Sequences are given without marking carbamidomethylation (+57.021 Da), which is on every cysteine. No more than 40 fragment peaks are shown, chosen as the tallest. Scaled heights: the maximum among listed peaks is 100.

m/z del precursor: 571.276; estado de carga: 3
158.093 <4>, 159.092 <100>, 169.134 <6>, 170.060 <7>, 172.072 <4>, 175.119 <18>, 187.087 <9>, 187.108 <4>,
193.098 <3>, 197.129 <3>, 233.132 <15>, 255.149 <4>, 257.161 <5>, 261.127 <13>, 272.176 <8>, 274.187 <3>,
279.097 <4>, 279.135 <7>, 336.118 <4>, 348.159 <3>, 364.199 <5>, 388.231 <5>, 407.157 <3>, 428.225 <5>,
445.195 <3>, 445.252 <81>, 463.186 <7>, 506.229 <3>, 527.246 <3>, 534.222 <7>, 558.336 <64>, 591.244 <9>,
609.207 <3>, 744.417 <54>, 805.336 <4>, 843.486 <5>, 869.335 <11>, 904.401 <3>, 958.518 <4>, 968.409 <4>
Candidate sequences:
1) M[+15.9949]LSDAGYDVWLGNVR [99%]
Modifications: oxidation on M1 | Explained intensity: 89% | Backbone bonds with an ion: 13 of 14 | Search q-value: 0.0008 | Specificity: one end was not made by the enzyme | Order not fixed by the main ion series: M1-L2
Annotation:
158.093,y1-NH3
159.092,immonium W
172.072,internal GN
175.119,y1
197.129,b2-CH4SO
233.132,a2
257.161,y2-NH3
261.127,b2
274.187,y2
279.097,internal YD
336.118,internal GYD
348.159,b3
364.199,y6-NH3(2+)
388.231,y3
407.157,internal DAGY
428.225,y4-NH3
445.252,y4
463.186,b4
506.229,a5
527.246,b6-CH4SO
534.222,b5
558.336,y5
591.244,b6
744.417,y6
805.336,b8-CH4SO
843.486,y7
869.335,b8
904.401,b9-CH4SO
958.518,y8
968.409,b9

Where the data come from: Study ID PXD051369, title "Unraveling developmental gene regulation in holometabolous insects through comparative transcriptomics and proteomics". The biological source of the sample is Bombyx mori. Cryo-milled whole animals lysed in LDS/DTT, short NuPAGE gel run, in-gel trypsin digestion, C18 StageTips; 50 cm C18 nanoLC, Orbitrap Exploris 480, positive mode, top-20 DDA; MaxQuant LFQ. Sample conditions: material: whole animal; time: egg, freshly laid (white); stage: egg. The peptides come from proteins digested with trypsin. Measured on Orbitrap Exploris 480 (HCD).